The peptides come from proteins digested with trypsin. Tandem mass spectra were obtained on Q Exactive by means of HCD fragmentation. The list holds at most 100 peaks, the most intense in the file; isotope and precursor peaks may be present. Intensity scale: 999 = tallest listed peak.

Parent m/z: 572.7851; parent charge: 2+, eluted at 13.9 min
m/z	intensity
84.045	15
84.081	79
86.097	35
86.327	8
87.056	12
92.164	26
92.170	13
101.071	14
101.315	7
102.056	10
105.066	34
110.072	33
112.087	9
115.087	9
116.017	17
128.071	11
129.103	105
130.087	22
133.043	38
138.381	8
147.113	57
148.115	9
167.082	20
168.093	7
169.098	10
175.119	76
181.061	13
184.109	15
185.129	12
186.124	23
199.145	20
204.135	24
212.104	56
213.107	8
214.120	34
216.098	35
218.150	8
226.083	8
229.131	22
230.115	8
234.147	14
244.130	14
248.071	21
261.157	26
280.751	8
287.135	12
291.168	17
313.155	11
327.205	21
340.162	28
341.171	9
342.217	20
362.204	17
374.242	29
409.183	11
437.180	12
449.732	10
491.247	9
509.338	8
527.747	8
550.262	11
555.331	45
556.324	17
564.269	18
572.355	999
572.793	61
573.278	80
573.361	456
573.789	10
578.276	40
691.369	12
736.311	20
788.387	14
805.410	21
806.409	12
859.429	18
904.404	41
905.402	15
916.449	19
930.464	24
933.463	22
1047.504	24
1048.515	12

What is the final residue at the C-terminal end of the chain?
K = lysine.

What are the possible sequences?
1) PNQNLSEASGK (confidence 0.99)

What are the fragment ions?
  84.05 E-H2O immonium
  84.08 K-NH3 immonium
  86.10 L/I immonium
  87.06 N immonium
  101.07 Q immonium
  102.06 E immonium
  129.10 y1-H2O
  130.09 y1-NH3
  147.11 y1
  148.12 y1 isotope
  184.11 a2
  186.12 y2-H2O
  204.14 y2
  212.10 b2
  213.11 b2 isotope
  216.10 internal ASG
  291.17 y3
  340.16 b3
  362.20 y4
  437.18 b4-NH3
  491.25 y5
  550.26 b5-NH3
  564.27 precursor-NH3++
  578.28 y6
  691.37 y7
  788.39 y8-NH3
  805.41 y8
  806.41 y8 isotope
  916.45 y9-NH3
  933.46 y9
  1047.50 y10
  1048.52 y10 isotope

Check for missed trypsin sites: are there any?
None.

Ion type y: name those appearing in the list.
y1, y2, y3, y4, y5, y6, y7, y8, y9 and y10.